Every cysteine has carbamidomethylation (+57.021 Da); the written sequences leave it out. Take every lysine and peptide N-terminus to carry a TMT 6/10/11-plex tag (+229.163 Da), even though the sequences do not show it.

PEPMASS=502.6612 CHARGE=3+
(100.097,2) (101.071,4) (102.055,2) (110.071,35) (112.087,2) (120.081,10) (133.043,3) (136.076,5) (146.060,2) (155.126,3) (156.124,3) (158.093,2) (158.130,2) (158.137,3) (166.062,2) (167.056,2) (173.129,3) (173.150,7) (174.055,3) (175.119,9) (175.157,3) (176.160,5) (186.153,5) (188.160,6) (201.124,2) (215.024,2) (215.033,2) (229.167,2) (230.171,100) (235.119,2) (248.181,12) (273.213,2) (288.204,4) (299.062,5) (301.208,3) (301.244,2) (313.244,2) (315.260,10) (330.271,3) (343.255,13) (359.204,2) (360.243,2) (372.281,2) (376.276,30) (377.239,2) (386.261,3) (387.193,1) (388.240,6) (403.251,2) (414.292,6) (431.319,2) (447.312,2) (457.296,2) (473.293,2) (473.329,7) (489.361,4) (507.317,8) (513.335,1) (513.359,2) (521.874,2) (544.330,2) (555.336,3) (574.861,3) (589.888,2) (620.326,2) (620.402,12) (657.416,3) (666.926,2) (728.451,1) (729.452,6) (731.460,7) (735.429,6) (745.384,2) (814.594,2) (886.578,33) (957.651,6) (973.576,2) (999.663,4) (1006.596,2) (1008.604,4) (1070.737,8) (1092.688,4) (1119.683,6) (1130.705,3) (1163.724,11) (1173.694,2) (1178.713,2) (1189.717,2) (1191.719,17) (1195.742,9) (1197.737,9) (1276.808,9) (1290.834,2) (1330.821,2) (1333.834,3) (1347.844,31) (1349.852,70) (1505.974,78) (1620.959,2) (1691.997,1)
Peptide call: LAKDIMK [tentative]; IAKDLMK [tentative]
Mass alone cannot separate the I and L versions.
Observed mass: 1504.962 Da
Fragment matches for the leading candidate: {"whole tag": 230.171, "a1": 315.260, "b1": 343.255, "y1": 376.276, "b2": 414.292, "y2": 507.317, "y3": 620.402, "y4": 735.429, "b4": 886.578, "b5": 999.663, "y5": 1092.688, "b6": 1130.705, "y6": 1163.724, "precursor": 1505.974}

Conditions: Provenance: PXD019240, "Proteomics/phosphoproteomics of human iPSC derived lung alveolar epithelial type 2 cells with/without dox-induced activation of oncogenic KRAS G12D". Taxon: Homo sapiens. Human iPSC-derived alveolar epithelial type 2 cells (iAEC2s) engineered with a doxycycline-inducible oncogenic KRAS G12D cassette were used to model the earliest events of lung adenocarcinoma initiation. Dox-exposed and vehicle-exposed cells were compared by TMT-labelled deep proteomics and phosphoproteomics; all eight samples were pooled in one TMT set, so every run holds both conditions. Conditions of this sample: strain: iPSC line with NKX2-1 GFP and SFTPC tdTomato reporters; material: iPSC-derived alveolar epithelial type 2 cells; genotype: doxycycline-inducible KRAS G12D in AAVS1; extract: whole proteome; tmt mix: doxycycline vs vehicle. Proteins were digested with trypsin. The instrument was Q Exactive HF-X. Where isotope peaks gave a fragment's charge, it was converted to its singly charged m/z.